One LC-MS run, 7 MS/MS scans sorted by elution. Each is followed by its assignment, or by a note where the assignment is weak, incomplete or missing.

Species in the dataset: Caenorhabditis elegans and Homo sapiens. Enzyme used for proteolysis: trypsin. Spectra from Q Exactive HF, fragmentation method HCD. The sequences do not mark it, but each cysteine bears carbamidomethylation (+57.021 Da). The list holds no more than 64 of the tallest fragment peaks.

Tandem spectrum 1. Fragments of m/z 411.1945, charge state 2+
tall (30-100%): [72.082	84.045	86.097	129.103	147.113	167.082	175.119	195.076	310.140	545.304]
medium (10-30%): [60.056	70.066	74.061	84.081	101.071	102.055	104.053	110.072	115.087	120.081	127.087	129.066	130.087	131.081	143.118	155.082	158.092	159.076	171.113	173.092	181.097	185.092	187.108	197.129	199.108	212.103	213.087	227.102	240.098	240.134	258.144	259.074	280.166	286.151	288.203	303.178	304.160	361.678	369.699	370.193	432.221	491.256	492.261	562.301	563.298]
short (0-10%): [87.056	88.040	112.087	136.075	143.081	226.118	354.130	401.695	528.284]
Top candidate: unassigned

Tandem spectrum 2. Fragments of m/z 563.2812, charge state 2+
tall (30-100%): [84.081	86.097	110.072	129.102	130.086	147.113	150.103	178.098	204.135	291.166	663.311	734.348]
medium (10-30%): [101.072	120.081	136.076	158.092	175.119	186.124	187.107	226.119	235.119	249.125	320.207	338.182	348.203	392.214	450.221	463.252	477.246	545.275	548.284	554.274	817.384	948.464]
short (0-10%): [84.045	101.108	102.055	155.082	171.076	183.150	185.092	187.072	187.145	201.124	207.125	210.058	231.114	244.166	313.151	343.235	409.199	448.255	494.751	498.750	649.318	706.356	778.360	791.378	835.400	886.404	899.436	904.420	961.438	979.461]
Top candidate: no reliable match

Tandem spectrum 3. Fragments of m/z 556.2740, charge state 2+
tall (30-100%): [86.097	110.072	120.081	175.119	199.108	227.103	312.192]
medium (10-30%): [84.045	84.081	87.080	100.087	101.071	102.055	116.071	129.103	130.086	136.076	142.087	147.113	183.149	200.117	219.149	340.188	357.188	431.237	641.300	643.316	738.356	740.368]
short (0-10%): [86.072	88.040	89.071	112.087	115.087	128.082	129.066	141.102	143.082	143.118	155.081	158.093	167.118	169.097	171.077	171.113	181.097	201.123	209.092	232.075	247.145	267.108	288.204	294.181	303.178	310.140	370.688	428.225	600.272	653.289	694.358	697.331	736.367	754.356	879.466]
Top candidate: unidentified

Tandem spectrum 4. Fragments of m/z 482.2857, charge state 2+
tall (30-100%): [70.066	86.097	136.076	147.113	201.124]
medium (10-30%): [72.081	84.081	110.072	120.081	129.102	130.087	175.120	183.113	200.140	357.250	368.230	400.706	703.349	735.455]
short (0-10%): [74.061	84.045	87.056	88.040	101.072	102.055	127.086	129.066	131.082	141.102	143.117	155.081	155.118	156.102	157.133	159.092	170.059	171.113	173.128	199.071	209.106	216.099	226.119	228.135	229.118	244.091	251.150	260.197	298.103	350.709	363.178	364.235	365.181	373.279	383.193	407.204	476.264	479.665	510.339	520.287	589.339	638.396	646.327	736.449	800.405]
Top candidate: DIPQHLLK
How sure: strong, 90%
Precursor mass error: +2.0 ppm
Residues whose order the peaks leave open: D1-I2
Peak annotations: 147.113: y1 | 260.197: y2 | 373.279: y3 | 510.339: y4 | 638.396: y5 | 735.455: y6 | 368.230: y6²⁺ | 229.118: b2 | 129.102: y1-H2O | 130.087: y1-NH3 | 88.040: a1 | 201.124: a2 | 226.119: int PQ | 251.150: int HL | 363.178: int PQH | 364.235: int HLL | 476.264: int IPQH | 70.066: P immonium | 84.045: Q-NH3 immonium | 84.081: K-NH3 immonium | 86.097: L/I immonium | 101.072: Q immonium | 110.072: H immonium

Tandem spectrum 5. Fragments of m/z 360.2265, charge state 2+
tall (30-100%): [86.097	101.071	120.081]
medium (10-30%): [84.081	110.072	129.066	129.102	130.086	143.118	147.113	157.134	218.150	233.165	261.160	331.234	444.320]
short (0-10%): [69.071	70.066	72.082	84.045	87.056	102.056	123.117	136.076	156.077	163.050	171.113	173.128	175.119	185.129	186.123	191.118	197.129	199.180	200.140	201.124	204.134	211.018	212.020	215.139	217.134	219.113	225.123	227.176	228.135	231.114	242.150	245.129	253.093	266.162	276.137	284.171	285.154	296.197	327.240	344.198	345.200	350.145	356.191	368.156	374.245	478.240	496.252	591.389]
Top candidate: GAFILAK
How sure: moderate, 80%
Competing matches: anything else [very weak, 20%]
Peak annotations: 147.113: y1 | 218.150: y2 | 331.234: y3 | 444.320: y4 | 591.389: y5 | 296.197: y5²⁺ | 129.066: b2 | 276.137: b3 | 129.102: y1-H2O | 130.086: y1-NH3 | 200.140: y2-H2O | 201.124: y2-NH3 | 101.071: a2 | 157.134: int LA-CO | 185.129: int LA | 191.118: int AF-CO | 199.180: int IL-CO | 219.113: int AF | 227.176: int IL | 233.165: int FI-CO | 261.160: int FI | 374.245: int FIL | 84.081: K-NH3 immonium | 86.097: L/I immonium | 120.081: F immonium

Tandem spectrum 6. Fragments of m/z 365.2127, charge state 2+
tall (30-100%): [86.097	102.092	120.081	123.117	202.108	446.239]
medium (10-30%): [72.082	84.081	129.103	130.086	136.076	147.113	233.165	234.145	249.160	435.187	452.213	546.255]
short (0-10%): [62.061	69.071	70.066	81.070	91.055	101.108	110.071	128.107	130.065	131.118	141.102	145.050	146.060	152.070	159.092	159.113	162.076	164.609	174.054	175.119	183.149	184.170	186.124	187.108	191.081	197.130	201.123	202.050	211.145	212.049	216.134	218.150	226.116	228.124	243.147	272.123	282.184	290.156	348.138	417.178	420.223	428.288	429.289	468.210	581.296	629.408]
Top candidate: no peptide assigned

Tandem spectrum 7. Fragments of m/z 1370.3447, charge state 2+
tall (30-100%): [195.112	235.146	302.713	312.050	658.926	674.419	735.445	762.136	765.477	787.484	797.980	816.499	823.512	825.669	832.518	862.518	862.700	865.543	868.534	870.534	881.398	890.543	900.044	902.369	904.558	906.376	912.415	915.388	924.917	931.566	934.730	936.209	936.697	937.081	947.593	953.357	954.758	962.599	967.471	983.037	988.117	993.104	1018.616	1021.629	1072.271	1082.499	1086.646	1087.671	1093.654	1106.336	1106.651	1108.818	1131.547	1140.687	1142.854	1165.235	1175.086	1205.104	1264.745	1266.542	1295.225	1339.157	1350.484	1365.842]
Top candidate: no peptide assigned